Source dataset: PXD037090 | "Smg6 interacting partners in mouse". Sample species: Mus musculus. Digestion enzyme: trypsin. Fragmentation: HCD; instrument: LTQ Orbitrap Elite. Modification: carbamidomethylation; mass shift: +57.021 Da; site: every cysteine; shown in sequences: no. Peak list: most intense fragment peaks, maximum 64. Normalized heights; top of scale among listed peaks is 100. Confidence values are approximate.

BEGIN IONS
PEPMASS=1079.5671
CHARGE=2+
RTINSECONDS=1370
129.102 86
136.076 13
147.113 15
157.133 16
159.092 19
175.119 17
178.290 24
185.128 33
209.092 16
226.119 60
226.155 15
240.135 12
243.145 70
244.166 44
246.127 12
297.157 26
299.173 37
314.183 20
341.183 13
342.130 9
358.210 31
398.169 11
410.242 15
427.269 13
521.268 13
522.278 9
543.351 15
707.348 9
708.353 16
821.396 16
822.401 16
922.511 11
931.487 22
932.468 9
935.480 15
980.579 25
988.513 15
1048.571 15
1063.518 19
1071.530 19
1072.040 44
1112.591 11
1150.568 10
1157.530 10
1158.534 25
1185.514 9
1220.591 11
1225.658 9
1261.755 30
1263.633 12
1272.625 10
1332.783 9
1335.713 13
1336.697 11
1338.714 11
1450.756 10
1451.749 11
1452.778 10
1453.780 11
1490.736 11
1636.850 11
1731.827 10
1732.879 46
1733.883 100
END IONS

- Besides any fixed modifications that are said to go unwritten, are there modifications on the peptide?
  Negative.

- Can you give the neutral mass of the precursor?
  Neutral mass = 2 × (m/z − 1.00728) = 2157.120 Da.

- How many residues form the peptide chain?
  Its length is 19 residues.

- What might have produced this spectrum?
  1. IANKPNADTSVLLNWYNPK	firm, 99%

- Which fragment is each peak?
  129.102 y(1)-H2O+, 136.076 immonium Y, 147.113 y(1)+, 157.133 a(2)+, 159.092 immonium W, 185.128 b(2)+, 226.155 y(2)-H2O+, 244.166 y(2)+, 299.173 b(3)+, 314.183 int ANK, 341.183 y(3)-NH3+, 358.210 y(3)+, 398.169 int PNAD, 410.242 b(4)-NH3+, 427.269 b(4)+, 521.268 y(4)+, 707.348 y(5)+, 821.396 y(6)+, 822.401 y(6)+ iso1

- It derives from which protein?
  Tudor domain-containing protein 6 (Tdrd6, F2Z429), residues 1502 to 1520.